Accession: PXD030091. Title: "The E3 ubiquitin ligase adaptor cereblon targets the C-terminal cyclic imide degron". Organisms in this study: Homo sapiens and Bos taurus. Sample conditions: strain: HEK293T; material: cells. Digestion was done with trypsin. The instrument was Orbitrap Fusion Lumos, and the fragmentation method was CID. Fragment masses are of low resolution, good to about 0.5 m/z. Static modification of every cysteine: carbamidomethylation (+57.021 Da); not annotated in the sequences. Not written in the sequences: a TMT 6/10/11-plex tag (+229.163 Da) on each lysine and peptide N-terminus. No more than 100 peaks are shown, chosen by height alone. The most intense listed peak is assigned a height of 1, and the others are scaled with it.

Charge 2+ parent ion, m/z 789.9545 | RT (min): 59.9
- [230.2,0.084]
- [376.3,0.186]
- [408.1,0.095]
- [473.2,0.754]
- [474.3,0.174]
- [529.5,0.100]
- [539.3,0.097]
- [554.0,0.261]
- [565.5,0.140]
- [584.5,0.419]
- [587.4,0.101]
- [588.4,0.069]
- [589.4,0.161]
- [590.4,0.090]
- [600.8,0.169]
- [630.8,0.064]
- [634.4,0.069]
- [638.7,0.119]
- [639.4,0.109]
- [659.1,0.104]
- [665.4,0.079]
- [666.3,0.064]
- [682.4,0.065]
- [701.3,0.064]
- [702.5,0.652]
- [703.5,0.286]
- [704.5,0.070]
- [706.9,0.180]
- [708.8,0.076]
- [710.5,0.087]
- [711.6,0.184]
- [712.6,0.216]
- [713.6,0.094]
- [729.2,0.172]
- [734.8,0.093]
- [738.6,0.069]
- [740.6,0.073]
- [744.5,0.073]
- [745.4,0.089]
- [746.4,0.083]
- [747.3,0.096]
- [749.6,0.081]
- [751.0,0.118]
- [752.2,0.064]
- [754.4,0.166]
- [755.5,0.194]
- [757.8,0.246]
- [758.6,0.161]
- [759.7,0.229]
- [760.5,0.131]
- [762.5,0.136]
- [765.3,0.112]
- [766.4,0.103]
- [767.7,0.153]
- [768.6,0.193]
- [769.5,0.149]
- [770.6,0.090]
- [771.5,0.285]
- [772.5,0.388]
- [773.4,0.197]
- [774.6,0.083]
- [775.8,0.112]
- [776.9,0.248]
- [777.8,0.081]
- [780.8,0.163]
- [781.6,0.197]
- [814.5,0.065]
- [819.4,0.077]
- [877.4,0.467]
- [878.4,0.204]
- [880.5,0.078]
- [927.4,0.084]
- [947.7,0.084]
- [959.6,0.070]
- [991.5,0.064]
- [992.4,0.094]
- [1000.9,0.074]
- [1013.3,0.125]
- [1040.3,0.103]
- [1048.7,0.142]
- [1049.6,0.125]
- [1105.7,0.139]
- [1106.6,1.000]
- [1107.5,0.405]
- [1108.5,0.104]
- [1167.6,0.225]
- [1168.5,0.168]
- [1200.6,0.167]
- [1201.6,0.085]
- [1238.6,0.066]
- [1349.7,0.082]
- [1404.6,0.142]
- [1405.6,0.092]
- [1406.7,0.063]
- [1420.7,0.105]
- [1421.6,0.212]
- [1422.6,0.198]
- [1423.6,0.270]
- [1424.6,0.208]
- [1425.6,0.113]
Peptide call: KDAFADAVQR 0.99
PTMs: only the fixed ones
Formula: C64[13C]8H117N17[15N]2O20
Calculated monoisotopic mass: 1577.8931 Da
Matched intensity: 31%
Bonds covered: 5 of 9
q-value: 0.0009
Observed mass: 1577.894 Da
Order taken from the database: F4-A5, A7-R10
Assignments: 473.2 (y4) | 474.3 (y4 13C) | 587.4 (b1) | 702.5 (b2) | 703.5 (b2 13C) | 745.4 (a3) | 755.5 (b3-18) | 773.4 (b3) | 774.6 (b3 13C) | 780.8 (precursor-18^2) | 877.4 (y8) | 878.4 (y8 13C) | 991.5 (b5) | 992.4 (y9) | 1106.6 (b6) | 1107.5 (b6 13C)